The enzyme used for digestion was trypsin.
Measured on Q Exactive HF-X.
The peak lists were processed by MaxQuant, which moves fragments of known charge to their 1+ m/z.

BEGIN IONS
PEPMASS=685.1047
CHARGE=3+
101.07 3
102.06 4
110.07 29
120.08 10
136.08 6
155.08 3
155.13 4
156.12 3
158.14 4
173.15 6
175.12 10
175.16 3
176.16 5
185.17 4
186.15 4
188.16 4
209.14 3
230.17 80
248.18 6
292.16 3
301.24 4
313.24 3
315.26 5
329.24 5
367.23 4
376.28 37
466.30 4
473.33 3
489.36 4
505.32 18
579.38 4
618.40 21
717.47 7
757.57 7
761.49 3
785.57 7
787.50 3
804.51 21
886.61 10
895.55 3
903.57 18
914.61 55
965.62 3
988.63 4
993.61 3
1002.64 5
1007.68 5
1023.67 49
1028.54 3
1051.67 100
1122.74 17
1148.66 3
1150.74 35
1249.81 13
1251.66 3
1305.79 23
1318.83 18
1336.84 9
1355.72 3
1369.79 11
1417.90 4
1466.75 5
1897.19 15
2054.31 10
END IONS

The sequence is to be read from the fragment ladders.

The precursor has m/z 685.1047 and charge 3+, which gives a neutral mass of 2052.292 Da.

y ladder from the C-terminus, baseline water + proton = 19.018:
y1 376.28: +357.26 = K(+229.16)
y2 505.32: +129.04 = E
y3 618.40: +113.08 = L/I
y4 717.47: +99.07 = V
y5 804.51: +87.04 = S
y6 903.57: +99.06 = V
y7 1002.64: +99.07 = V
Last y ion to MH+: 1050.66 = an unread stretch

In the b series, reading runs from the N-terminus and begins at a proton (1.007):
b1 329.24: +328.23 = V with the terminal +229.16
b3 785.57: +456.33 = tentatively K(+229.16) + V, order unknown
b4 914.61: +129.04 = E
b5 1051.67: +137.06 = H
b6 1150.74: +99.07 = V
b7 1249.81: +99.07 = V
b8 1336.84: +87.03 = S

That gives (tmt)-V{456.33}EHVVSVLEK(tmt); these steps do not settle the rest. L is written for L/I.

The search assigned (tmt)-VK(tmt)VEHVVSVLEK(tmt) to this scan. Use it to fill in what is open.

456.33 Da is K(tmt)V, whose residues add up to 456.326.
The peptide's calculated mass is 2052.292 Da.

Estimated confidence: 0.99
Identified fragments:
  102.06 imm. E
  110.07 imm. H
  230.17 tag ion
  301.24 a1
  329.24 b1
  376.28 y1
  505.32 y2
  618.40 y3
  717.47 y4
  757.57 a3
  785.57 b3
  804.51 y5
  886.61 a4
  903.57 y6
  914.61 b4
  1002.64 y7
  1023.67 a5
  1051.67 b5
  1122.74 a6
  1150.74 b6
  1249.81 b7
  1318.83 b8-18
  1336.84 b8
  1417.90 b9-18